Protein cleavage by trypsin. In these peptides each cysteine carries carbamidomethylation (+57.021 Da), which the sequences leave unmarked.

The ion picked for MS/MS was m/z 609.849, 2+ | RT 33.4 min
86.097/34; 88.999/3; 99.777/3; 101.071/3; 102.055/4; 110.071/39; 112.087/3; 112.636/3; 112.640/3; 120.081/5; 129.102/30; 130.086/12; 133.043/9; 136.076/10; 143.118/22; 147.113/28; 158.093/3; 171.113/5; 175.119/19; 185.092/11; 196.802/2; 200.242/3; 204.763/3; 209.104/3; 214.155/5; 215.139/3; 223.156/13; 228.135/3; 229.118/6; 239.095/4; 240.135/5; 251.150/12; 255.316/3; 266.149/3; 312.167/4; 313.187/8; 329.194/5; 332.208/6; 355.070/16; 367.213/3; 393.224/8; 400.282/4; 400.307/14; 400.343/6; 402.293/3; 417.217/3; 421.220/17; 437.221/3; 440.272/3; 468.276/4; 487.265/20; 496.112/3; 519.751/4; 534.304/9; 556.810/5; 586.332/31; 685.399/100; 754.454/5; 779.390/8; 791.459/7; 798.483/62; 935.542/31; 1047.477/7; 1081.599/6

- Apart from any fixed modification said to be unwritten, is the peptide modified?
  Modifications to report: none.

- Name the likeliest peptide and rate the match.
  SPVHIVVGTPGR
Reliability: confident
Other candidates: none

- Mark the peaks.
  y7: 685.399
y8: 798.483
imm H: 110.071
imm L/I: 86.097
y6: 586.332
y9: 935.542
y5: 487.265
y1: 175.119
b4: 421.220
internal HI-CO: 223.156
internal HI: 251.150
b2: 185.092
b5: 534.304
a4: 393.224
y3: 329.194
y9^2+: 468.276
y3-NH3: 312.167
b3-H2O: 266.149
y1-NH3: 158.093
imm R-NH3: 112.087

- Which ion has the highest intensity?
  The ion observed at m/z 685.399 is y7. It represents the last 7 residues (VVGTPGR), charge 1+.

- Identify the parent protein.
  RNA helicase (G4V6L7), residues 163 to 174; the same sequence is also encoded elsewhere (other genes: 1).

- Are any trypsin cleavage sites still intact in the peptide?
  There are none.

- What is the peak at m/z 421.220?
  The m/z 421.220 peak is b4, meaning the first 4 residues (SPVH), charge 1+.